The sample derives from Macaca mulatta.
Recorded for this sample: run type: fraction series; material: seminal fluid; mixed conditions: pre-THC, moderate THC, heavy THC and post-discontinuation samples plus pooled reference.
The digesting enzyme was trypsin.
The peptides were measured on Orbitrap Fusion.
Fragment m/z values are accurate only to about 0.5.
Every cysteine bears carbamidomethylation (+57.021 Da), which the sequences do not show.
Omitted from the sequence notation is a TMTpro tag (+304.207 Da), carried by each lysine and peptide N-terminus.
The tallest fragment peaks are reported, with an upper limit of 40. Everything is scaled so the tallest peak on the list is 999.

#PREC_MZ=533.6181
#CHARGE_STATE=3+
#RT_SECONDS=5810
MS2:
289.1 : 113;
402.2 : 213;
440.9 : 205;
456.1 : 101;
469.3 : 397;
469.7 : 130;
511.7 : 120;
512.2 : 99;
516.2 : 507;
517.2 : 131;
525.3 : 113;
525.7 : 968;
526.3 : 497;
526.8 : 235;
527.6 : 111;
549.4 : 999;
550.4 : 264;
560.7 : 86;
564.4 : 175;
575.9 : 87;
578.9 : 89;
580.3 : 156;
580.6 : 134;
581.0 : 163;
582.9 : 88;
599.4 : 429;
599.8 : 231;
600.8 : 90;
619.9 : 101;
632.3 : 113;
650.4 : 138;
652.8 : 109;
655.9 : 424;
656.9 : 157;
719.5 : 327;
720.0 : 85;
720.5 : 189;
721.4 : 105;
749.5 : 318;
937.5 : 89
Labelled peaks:
* 289.1 = y2
* 402.2 = y3
* 440.9 = b5^2+
* 469.3 = b6^2+
* 525.7 = b7^2+
* 549.4 = y4
* 550.4 = y4 13C
* 575.9 = y9^2+
* 599.4 = b8^2+
* 655.9 = b9^2+
* 719.5 = y6
* 749.5 = b4
* 937.5 = b6
Potential peptides:
#1 GSWNMGIFLNR	0.99
Formula: C66[13C]7H112N18[15N]2O18S | Calculated monoisotopic mass: 1597.8360 Da | Intensity explained: 53% | Cleavages seen: 7 of 10 | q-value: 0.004 | Neutral mass: 1597.832 Da